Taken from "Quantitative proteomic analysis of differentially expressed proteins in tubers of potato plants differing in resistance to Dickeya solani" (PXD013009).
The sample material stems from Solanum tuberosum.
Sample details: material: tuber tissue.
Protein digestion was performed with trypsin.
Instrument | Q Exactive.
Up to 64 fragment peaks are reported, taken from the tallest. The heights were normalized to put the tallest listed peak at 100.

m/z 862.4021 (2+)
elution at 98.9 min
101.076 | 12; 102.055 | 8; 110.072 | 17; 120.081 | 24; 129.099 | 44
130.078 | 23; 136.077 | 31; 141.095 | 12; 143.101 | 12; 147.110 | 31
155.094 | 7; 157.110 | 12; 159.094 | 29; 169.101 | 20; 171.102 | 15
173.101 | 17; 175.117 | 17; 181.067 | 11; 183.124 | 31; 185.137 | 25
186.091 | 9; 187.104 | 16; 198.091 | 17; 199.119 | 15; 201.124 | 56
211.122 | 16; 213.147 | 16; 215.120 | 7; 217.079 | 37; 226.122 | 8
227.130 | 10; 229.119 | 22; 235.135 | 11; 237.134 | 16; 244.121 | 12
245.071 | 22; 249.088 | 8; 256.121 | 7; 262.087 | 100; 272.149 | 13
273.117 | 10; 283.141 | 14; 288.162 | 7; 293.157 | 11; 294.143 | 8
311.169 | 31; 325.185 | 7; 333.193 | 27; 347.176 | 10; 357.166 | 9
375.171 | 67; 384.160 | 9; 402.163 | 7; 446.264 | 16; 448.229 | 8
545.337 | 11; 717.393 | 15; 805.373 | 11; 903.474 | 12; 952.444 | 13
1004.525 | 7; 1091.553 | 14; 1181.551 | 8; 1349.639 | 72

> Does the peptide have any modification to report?
Yes, oxidation on M1.

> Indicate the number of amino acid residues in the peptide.
14 residues.

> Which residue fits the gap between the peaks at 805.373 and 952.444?
It works out to 147.071, which fits phenylalanine (F) (residue mass 147.068).

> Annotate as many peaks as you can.
175.117 is y1, 448.229 is y3, 805.373 is y6, 952.444 is y7, 1181.551 is y9, 1349.639 is y11, 262.087 is b2, 375.171 is b3, 157.110 is y1-18, 311.169 is b3-64, 347.176 is a3, 325.185 is internal-NIP, 120.081 is imm(F), 159.094 is imm(W)

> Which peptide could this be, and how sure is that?
M(ox)NIPATQFGNWSWR
Match confidence: 0.99

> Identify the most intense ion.
m/z 262.087, ion b2, the first 2 residues (MN), charge 1+.

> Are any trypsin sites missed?
No site was missed.

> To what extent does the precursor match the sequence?
The calculated m/z is 862.4041, so the error is -2.3 ppm.

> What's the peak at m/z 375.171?
m/z 375.171: b3, the first 3 residues (MNI), charge 1+.